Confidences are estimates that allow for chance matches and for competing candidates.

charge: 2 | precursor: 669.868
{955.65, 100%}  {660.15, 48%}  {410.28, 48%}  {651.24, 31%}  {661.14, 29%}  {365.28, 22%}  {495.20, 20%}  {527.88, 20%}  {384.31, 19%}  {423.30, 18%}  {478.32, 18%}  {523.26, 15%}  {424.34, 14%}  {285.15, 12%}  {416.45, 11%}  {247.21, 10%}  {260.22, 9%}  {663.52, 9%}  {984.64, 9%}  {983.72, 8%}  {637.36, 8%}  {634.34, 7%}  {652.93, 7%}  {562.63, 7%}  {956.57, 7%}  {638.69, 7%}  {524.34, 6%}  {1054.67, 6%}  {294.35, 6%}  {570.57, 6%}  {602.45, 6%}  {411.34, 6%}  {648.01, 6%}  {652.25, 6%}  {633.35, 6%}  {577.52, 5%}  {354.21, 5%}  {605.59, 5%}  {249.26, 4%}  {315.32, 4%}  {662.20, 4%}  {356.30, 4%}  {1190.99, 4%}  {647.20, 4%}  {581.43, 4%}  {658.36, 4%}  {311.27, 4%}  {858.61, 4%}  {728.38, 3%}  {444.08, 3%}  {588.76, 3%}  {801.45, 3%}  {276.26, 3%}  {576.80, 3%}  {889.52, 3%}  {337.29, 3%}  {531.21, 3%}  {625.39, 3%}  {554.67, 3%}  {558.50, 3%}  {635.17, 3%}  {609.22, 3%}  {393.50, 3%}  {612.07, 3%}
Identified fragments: 581.43 (y5) | 801.45 (y7 +YG) | 858.61 (y8 +G) | 955.65 (y9 +P) | 478.32 (y9(2+)) | 1054.67 (y10 +V) | 527.88 (y10(2+)) | 577.52 (y11(2+) +V) | 285.15 (b3 +GQV) | 384.31 (b4 +V) | 356.30 (a4) | 956.57 (y9 13C)
Likeliest peptide: GQVVPGYGHGVLR
Chance of being right: 0.99
Mods: none; Formula: C60H95N19O16; Theoretical neutral mass: 1337.7204 Da; Backbone bonds with an ion: 6 of 12; Neutral mass: 1337.721 Da; Order taken from the database: G1-Q2, Y7-G8, H9-R13

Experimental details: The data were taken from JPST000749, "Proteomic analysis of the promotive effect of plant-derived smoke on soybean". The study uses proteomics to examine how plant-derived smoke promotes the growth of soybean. Recorded for this sample: organism: Glycine max (soybean). The protease here was trypsin. Instrument for these spectra: LTQ Orbitrap. Fragment masses are of low resolution, good to about 0.5 m/z.